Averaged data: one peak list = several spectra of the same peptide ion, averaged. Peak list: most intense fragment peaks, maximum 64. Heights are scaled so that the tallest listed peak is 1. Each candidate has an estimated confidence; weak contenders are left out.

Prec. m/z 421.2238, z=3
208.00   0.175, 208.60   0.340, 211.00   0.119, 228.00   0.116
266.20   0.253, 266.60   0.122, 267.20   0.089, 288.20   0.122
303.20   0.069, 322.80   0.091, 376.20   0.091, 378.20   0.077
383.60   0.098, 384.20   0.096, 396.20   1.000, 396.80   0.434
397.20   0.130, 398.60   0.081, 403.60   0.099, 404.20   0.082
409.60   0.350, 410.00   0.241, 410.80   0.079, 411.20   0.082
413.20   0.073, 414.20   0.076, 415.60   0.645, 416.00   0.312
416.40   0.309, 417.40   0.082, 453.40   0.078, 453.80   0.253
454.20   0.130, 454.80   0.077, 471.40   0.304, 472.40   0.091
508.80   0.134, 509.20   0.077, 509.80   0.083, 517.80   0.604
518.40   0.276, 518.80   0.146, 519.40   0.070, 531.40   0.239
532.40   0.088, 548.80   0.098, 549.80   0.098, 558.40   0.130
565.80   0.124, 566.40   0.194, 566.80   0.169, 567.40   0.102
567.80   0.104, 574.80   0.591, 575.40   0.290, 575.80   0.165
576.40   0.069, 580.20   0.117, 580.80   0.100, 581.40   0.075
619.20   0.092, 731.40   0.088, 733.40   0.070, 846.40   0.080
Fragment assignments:
303.20 → y(2)
396.20 → y(6)++
415.60 → prec-H2O+++
453.40 → b(4)-H2O
453.80 → y(7)++
471.40 → b(4)
472.40 → b(4) isotope
517.80 → y(8)++
531.40 → y(4)
532.40 → y(4) isotope
558.40 → b(9)++
574.80 → y(9)++
731.40 → b(6)
846.40 → b(7)
Sequence: LNKDMEDLRK (0.99)
Mods: none; Formula: C52H92N16O18S; Calculated mass: 1260.6496 Da; Backbone bonds with an ion: 8 of 9

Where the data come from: The sample derives from Danio rerio. Ions fragmented via CID. Fragment tolerance: 0.5 m/z.